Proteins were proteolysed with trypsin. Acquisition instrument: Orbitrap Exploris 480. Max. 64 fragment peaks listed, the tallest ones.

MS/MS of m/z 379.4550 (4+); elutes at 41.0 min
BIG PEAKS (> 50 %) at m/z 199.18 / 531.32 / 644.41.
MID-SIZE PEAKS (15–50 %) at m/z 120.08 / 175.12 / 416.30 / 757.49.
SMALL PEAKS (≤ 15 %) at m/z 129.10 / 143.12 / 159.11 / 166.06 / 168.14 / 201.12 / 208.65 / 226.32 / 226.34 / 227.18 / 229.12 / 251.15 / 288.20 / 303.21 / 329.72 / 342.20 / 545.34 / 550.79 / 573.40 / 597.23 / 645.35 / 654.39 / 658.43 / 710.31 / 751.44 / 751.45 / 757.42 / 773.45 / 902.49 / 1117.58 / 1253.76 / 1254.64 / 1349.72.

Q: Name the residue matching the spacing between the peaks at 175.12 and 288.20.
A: The gap equals 113.08 and corresponds to leucine or isoleucine (L/I), which has a residue mass of 113.08.

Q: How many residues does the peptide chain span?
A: It has 12 residues.

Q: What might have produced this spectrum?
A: FIHTNEDLEKLR
Confidence: 99%
Not ruled out: none

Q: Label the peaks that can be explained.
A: [(175.12, "y1"), (288.20, "y2"), (416.30, "y3"), (208.65, "y3^2+"), (545.34, "y4"), (658.43, "y5"), (329.72, "y5^2+"), (773.45, "y6"), (902.49, "y7"), (1117.58, "y9"), (1254.64, "y10"), (550.79, "y9-17^2+"), (1349.72, "y11-18"), (120.08, "imm(F)")]

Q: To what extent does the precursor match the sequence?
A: Calculated m/z: 379.4545; error: +1.3 ppm.